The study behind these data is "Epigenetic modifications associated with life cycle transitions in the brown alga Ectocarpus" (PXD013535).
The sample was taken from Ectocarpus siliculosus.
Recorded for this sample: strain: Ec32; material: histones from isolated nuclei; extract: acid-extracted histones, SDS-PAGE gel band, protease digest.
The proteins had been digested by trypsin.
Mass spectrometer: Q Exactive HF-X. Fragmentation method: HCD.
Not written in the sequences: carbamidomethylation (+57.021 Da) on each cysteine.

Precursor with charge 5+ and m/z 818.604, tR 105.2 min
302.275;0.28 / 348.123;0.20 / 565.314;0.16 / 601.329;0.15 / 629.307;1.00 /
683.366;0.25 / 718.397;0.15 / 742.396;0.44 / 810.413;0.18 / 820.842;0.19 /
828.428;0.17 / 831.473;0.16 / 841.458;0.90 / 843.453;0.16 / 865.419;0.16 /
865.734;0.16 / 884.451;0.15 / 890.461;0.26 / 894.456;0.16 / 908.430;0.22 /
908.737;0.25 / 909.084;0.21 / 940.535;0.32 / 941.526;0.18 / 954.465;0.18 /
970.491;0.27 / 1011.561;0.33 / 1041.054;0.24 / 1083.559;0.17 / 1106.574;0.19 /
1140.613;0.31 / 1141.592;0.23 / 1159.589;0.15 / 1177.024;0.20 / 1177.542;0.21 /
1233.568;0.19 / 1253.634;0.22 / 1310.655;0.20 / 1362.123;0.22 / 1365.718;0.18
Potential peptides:
  AM[Oxidation]EVDEKPTEEYSDIGGLDKEIQELIEAVVLPM[Oxidation]THK	high
PTMs: oxidation on M2 and oxidation on M33; Formula: C177H286N42O64S2; Monoisotopic mass: 4087.9857 Da; Backbone bonds with an ion: 11 of 35; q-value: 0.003; Stretches of unproven order: A1-E3, V4-D14, I15-E21, Q23-E24, P32-K36
Fragment matches: 348.12 is b3+, 565.31 is y5-CH4SO+, 629.31 is y5+, 742.40 is y6+, 820.84 is b14++, 841.46 is y7+, 908.43 is b24+++, 940.54 is y8+, 1011.56 is y9+, 1140.61 is y10+, 1177.02 is b21++, 1233.57 is b22++, 1362.12 is b24++